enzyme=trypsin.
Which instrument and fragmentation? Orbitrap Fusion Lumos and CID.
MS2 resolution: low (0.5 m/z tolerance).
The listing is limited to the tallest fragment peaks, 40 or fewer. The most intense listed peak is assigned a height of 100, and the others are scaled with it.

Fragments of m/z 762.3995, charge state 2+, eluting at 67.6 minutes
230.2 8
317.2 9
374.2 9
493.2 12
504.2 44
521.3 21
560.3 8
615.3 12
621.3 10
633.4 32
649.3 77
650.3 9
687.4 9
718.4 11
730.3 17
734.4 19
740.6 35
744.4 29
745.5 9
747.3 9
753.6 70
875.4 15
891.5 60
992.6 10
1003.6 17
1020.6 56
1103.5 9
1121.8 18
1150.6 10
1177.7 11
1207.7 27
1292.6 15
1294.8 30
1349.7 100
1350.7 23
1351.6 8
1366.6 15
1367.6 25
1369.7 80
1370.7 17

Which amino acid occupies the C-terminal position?
Arginine, written R.

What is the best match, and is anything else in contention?
[+229.1629]-SGFQIEETIDR
How sure: 0.99
Next best: none

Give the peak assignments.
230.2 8 ?
317.2 9 b1
374.2 9 b2
493.2 12 a3
504.2 44 y4
521.3 21 b3
560.3 8 ?
615.3 12 y5-18
621.3 10 a4
633.4 32 y5
649.3 77 b4
650.3 9 b4 M+1
687.4 9 ?
718.4 11 ?
730.3 17 ?
734.4 19 ?
740.6 35 ?
744.4 29 b5-18 or y6-18
745.5 9 ?
747.3 9 ?
753.6 70 parent-18^2
875.4 15 y7
891.5 60 b6
992.6 10 a7
1003.6 17 y8
1020.6 56 b7
1103.5 9 b8-18
1121.8 18 b8
1150.6 10 y9
1177.7 11 ?
1207.7 27 y10
1292.6 15 ?
1294.8 30 ?
1349.7 100 b10
1350.7 23 b10 M+1
1351.6 8 ?
1366.6 15 ?
1367.6 25 ?
1369.7 80 ?
1370.7 17 ?